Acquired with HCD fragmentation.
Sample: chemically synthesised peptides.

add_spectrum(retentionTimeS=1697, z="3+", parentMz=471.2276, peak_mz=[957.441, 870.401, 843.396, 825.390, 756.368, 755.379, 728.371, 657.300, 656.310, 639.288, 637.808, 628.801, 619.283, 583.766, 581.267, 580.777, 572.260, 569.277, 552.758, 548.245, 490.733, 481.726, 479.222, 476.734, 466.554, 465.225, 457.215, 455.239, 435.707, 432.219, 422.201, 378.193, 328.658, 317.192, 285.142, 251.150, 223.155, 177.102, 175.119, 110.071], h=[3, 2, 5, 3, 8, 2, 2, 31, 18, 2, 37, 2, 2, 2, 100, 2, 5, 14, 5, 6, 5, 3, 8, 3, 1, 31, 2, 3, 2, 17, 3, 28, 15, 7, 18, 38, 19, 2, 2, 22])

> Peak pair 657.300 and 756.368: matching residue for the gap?
They sit 99.068 apart, and that matches valine (V) (residue mass 99.068).

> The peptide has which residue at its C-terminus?
Arginine (R).

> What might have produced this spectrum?
HLGFSDVSHDAAR
How sure: almost certain

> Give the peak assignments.
581.27 y11^2, 251.15 b2, 637.81 y12^2, 465.23 p-H2O^3, 657.30 b6, 378.19 y7^2, 110.07 imm(H), 223.16 a2, 656.31 y6, 285.14 y5^2, 432.22 y4, 328.66 y6^2, 569.28 y5, 479.22 y9^2, 756.37 b7, 317.19 y3, 548.25 b10^2, 843.40 b8, 552.76 y10^2, 490.73 b9^2, 572.26 y11-H2O^2, 481.73 b9-H2O^2, 825.39 b8-H2O, 422.20 b8^2, 957.44 y9, 455.24 b4, 755.38 y7, 435.71 y8^2, 175.12 y1, 639.29 b6-H2O, 583.77 b11^2, 628.80 y12-H2O^2, 619.28 b12^2, 870.40 y8, 728.37 a7

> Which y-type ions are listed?
y1, y3, y4, y5, y6, y7, y8, y9, y10, y11 and y12.